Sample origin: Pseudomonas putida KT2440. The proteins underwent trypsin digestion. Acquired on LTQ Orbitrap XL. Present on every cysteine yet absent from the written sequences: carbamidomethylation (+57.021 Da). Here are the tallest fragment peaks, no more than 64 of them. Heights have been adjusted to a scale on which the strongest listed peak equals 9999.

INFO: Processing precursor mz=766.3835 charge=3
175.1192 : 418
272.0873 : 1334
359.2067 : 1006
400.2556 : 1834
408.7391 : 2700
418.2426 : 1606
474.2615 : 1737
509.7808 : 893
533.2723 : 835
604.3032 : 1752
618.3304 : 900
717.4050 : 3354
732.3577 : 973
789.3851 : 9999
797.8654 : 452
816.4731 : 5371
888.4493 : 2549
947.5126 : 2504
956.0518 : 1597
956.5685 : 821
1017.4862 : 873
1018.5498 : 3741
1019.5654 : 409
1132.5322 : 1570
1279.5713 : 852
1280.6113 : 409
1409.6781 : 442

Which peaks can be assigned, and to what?
175.1192 (y1), 359.2067 (b7^2), 408.7391 (b8^2), 418.2426 (y4), 474.2615 (b9^2), 509.7808 (b10^2), 533.2723 (y5), 604.3032 (y6), 618.3304 (b6), 717.4050 (b7), 732.3577 (y7), 789.3851 (y8), 816.4731 (b8), 888.4493 (y9), 947.5126 (b9), 1017.4862 (y10), 1018.5498 (b10), 1132.5322 (y11), 1279.5713 (y12), 1409.6781 (b13)

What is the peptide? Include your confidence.
RYGAAVVVMAFDEVGQADTAAR, probability 0.99

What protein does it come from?
Methionine synthase (metH, O33465), residues 478 to 499; the same sequence is also encoded elsewhere (other genes: 10).

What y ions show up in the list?
y1, y4, y5, y6, y7, y8, y9, y10, y11 and y12.